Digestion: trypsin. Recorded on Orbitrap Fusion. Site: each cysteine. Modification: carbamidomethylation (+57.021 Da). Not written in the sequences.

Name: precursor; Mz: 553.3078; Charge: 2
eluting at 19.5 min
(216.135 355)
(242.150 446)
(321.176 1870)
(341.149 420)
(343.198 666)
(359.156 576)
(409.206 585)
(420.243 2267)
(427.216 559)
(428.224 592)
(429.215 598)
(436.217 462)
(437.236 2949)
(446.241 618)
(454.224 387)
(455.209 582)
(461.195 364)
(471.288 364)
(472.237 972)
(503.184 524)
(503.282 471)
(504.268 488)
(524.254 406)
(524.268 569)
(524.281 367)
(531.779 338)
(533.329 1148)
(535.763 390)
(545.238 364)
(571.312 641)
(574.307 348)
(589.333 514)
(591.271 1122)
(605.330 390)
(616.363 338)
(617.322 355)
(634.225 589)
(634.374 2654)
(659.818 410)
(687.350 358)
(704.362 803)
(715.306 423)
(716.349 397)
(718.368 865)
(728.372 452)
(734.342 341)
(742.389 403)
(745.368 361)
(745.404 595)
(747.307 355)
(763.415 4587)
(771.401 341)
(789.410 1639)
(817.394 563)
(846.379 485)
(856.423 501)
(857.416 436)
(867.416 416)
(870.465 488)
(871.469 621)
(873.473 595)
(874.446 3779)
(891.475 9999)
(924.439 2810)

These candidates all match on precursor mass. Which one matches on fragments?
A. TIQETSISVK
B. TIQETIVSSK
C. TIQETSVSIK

The answer is B.

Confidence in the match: very high
Assignments: 216.135 [y2-H2O]; 242.150 [IQ internal]; 321.176 [y3]; 343.198 [b3]; 359.156 [QET internal]; 420.243 [y4]; 437.236 [y8-H2O(2+)]; 446.241 [y8(2+)]; 454.224 [b4-H2O]; 455.209 [b4-NH3]; 472.237 [b4]; 533.329 [y5]; 616.363 [y6-H2O]; 634.374 [y6]; 745.404 [y7-H2O]; 763.415 [y7]; 873.473 [y8-H2O]; 874.446 [y8-NH3]; 891.475 [y8]
Another precursor seems to contribute: SYDHMLVDK, charge 2, m/z 554.26; its peaks: 503.184 [b4]; 605.330 [y5]; 634.225 [b5]; 742.389 [y6]; 747.307 [b6]; 846.379 [b7]; 857.416 [y7]